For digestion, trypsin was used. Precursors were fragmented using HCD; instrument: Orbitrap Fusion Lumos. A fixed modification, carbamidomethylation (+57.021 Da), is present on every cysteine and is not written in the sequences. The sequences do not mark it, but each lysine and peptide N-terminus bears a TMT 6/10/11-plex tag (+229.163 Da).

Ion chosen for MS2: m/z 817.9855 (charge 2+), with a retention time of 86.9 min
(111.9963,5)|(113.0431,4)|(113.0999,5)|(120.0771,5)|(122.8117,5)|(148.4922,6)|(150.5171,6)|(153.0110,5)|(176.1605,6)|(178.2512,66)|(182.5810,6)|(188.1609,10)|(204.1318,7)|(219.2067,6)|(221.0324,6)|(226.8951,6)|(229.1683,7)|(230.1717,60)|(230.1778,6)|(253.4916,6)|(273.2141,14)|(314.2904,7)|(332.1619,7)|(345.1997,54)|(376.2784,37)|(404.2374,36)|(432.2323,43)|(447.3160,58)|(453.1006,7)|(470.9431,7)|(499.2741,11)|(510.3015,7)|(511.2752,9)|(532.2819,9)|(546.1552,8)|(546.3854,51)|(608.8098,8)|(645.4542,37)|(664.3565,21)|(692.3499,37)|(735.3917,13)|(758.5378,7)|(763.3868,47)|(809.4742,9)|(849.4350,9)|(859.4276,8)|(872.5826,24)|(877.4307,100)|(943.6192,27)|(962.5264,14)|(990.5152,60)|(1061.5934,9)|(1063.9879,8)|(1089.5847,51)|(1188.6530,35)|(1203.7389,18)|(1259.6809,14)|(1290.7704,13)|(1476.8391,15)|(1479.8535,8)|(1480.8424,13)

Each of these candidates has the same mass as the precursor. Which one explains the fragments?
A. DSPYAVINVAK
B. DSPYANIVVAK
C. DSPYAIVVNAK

B, which is DSPYANIVVAK.

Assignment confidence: 0.99
Peak identities:
376.2784 y1
447.3160 y2
546.3854 y3
645.4542 y4
758.5378 y5
872.5826 y6
943.6192 y7
1203.7389 y9
1290.7704 y10
345.1997 b1
432.2323 b2
692.3499 b4
763.3868 b5
877.4307 b6
990.5152 b7
1089.5847 b8
1188.6530 b9
1259.6809 b10
511.2752 b3-H2O
859.4276 b6-H2O
404.2374 a2
664.3565 a4
735.3917 a5
849.4350 a6
962.5264 a7
1061.5934 a8
809.4742 precursor-NH3 2+
332.1619 internal-PYA
230.1717 cleaved tag